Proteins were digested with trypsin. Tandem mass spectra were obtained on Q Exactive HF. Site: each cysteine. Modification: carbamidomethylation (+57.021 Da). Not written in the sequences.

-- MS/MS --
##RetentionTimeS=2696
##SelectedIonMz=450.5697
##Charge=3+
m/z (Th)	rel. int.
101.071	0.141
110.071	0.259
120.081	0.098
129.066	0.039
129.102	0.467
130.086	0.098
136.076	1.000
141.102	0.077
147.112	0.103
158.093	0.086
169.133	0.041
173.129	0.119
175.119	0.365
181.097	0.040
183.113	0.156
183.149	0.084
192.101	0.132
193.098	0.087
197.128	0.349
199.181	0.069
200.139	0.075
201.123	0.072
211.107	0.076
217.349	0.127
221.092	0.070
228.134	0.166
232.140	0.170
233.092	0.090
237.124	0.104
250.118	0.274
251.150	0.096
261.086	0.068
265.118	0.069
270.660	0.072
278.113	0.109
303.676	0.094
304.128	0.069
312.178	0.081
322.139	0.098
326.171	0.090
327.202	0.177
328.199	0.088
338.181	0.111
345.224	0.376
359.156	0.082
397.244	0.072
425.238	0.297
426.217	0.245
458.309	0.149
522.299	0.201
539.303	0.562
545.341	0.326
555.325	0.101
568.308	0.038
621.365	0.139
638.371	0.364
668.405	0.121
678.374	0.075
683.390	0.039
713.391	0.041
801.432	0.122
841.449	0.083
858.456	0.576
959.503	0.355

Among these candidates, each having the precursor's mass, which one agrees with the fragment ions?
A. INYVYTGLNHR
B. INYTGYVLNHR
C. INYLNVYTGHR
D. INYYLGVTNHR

B.

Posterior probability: 99%
Annotated peaks: 110.071 imm. H; 136.076 imm. Y; 158.093 y1-17; 175.119 y1; 193.098 int(GY-28); 200.139 a2; 211.107 b2-17; 221.092 int(GY); 228.134 b2; 237.124 int(YT-28); 250.118 int(NY-28); 265.118 int(YT); 278.113 int(NY); 304.128 int(YTG-18); 312.178 y2; 322.139 int(YTG); 327.202 int(VLN); 426.217 y3; 539.303 y4; 638.371 y5; 801.432 y6; 858.456 y7; 959.503 y8